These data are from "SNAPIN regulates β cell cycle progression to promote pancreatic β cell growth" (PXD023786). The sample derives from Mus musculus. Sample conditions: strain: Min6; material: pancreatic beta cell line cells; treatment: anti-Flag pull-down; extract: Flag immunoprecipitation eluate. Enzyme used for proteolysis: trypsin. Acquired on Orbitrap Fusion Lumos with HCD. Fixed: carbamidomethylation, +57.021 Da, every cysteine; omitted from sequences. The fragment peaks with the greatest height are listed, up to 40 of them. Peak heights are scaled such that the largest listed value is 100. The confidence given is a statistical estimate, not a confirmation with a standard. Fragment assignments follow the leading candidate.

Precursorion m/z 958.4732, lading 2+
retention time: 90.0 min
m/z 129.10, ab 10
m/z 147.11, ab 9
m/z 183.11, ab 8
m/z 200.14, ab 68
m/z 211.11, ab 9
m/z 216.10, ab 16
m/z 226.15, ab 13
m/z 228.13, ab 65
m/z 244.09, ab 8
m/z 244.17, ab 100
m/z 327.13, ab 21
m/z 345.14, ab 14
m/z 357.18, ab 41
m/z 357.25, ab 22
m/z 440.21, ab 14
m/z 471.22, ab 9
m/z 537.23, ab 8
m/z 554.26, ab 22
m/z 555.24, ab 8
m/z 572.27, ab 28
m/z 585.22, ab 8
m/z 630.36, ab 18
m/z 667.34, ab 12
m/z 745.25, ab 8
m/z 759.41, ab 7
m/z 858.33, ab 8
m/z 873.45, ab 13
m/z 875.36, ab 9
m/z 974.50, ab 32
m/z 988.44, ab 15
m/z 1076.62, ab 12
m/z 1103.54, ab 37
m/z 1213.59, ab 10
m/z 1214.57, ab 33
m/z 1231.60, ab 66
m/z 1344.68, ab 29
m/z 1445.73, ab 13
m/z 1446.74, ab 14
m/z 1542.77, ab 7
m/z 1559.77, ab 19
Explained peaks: y2+ = 244.17; a2+ = 200.14; y10+ = 1231.60; b2+ = 228.13; b3+ = 357.18; y9+ = 1103.54; y10-NH3+ = 1214.57; y8+ = 974.50; y11+ = 1344.68; b5+ = 572.27; b5-H2O+ = 554.26; y3+ = 357.25; int(ENT-H2O) = 327.13; y13+ = 1559.77; y5+ = 630.36; int(NT) = 216.10; y12+ iso1 = 1446.74; int(ENT) = 345.14; y12+ = 1445.73; y7+ = 873.45; y2-H2O+ = 226.15; b6-H2O+ = 667.34; y1-H2O+ = 129.10; y10-H2O+ = 1213.59; b4+ = 471.22; y1+ = 147.11; b2-NH3+ = 211.11; int(EN) = 244.09; b5-NH3+ = 555.24; y6+ = 759.41
Candidate: NLENTIQETNECLLPK
Match confidence: very high, 99%
Other possibilities: -
Calculated mass: 1914.9357 Da
Error: -2.0 ppm
Explained intensity: 89%
From protein: Biogenesis of lysosome-related organelles complex 1 subunit 5 (Bloc1s5, Q8R015)
Residues: 76-91
Measured neutral mass: 1914.932 Da